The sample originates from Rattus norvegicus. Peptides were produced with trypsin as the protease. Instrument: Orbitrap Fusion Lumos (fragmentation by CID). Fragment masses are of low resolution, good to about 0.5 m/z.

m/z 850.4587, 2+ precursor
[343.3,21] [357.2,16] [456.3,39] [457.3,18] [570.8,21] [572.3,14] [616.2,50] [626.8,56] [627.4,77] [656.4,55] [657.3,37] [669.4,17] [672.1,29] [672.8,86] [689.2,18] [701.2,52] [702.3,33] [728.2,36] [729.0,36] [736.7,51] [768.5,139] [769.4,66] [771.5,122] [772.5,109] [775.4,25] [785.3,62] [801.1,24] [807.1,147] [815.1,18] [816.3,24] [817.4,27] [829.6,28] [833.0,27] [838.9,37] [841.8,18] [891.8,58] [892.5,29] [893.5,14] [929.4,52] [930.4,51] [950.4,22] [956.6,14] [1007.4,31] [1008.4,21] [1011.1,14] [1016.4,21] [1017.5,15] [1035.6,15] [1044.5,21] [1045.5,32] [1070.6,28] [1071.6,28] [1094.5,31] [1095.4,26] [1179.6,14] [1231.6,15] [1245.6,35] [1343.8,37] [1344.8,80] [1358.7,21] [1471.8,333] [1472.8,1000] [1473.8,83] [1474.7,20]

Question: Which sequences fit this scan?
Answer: [+229.1629]-IISLDPSDC[+57.0215]LQPL (0.99)

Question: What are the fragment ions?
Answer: 357.2: y3 | 929.4: y8 | 1044.5: y9 | 343.3: b1 | 456.3: b2 | 656.4: b4 | 771.5: b5 | 1070.6: b8 | 1343.8: b10 | 1471.8: b11

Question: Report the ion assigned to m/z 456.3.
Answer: For m/z 456.3, the assignment is b2: the first 2 residues (II), charge 1+.

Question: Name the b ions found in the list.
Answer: b1, b2, b4, b5, b8, b10 and b11.

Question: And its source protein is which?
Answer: Splicing factor 3B subunit 3 (Sf3b3, E9PT66), residues 616 to 628; the same sequence is also encoded elsewhere (other genes: 1).